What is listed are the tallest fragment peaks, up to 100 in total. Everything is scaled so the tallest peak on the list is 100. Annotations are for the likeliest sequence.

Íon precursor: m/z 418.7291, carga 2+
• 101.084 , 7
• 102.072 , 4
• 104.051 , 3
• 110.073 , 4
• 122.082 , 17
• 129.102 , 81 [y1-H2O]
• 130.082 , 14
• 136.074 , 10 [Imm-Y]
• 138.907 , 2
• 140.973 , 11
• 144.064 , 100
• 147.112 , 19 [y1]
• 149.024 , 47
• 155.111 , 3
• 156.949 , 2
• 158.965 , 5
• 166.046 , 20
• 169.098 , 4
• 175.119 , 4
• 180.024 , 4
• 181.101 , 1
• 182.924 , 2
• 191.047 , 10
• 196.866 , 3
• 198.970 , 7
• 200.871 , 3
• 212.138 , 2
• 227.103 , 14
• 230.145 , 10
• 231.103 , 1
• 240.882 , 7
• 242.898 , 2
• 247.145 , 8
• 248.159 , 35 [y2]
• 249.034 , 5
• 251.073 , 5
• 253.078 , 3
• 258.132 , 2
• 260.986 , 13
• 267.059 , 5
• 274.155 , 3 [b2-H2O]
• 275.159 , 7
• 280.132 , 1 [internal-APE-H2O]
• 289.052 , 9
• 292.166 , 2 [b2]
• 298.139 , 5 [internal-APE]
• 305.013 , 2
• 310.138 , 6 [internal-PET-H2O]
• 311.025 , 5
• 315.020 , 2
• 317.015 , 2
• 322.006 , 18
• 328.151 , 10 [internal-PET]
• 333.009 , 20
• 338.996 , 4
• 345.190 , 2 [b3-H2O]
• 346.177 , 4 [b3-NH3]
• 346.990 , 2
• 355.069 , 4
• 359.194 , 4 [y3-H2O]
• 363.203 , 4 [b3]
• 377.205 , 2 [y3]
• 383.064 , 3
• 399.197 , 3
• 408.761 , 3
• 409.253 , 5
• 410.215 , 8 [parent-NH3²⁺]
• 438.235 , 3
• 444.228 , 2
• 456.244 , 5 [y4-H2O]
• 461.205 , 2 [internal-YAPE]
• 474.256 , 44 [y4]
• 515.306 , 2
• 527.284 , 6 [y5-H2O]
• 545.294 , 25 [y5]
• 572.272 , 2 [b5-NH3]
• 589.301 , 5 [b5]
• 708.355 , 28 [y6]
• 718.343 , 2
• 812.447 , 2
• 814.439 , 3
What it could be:
1. KYAPETK | 0.99
PTMs: none
Molecular formula: C38H61N9O12
Precursor error: -0.4 ppm
Cleavages seen: 6 of 6
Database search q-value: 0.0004
Measured neutral mass: 835.444 Da
Order not fixed by the main ion series: none

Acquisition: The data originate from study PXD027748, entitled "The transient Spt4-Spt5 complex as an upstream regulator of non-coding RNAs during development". Sample from Paramecium tetraurelia. The sample: material: whole-cell extract; time: beginning of sexual cycle (meiosis); medium: WGP medium, then starved; extract: anti-FLAG immunoprecipitate. Protease for the digest: trypsin. The mass spectrometer used for acquisition was Q Exactive.